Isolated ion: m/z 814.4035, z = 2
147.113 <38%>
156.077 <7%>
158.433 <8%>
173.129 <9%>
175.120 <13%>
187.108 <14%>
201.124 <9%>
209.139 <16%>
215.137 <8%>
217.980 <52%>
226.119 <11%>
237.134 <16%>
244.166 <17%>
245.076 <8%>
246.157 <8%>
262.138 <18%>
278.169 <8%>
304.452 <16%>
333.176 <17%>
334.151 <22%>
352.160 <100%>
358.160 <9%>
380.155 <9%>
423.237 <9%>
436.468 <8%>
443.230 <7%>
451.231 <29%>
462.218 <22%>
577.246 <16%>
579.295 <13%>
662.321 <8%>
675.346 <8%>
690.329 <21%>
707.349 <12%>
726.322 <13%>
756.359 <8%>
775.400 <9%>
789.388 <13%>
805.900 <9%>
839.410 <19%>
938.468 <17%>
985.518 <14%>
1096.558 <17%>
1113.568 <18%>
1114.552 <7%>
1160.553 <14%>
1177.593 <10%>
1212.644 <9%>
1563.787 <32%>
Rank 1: VDHVQM[Oxidation]IVLDEADK (prob. 99%)
Chemical formula: C69H114N18O25S | Calculated mass: 1626.7923 Da | Error: +0.1 ppm | Bonds covered: 12 of 13 | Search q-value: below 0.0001 | From protein: Probable ATP-dependent RNA helicase DDX6 (DDX6, P26196) | Residues: 237-250 | Measured neutral mass: 1626.792 Da
Ion assignments: 147.11 = y1, 187.11 = a2, 209.14 = internal HV-CO, 237.13 = internal HV, 245.08 = internal DE, 262.14 = y2, 333.18 = y3, 334.15 = b3-H2O, 352.16 = b3, 358.16 = internal LDE, 423.24 = a4, 443.23 = y8-NH3^2, 451.23 = b4, 462.22 = y4, 577.25 = y5, 579.30 = b5, 662.32 = b6-CH4SO, 690.33 = y6, 707.35 = y12^2, 726.32 = b6, 756.36 = y13-NH3^2, 789.39 = y7, 805.90 = prec-NH3^2, 839.41 = b7, 938.47 = b8, 985.52 = y9-CH4SO, 1160.55 = y10-NH3, 1177.59 = y10, 1212.64 = y11-CH4SO

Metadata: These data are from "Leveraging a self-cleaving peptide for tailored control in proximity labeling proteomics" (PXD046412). The specimen is from Homo sapiens. Sample conditions: material: cells; extract: streptavidin pull-down of biotinylated proteins. The enzyme used for digestion was trypsin. Instrument: Q Exactive HF. Where isotope peaks gave a fragment's charge, it was converted to its singly charged m/z.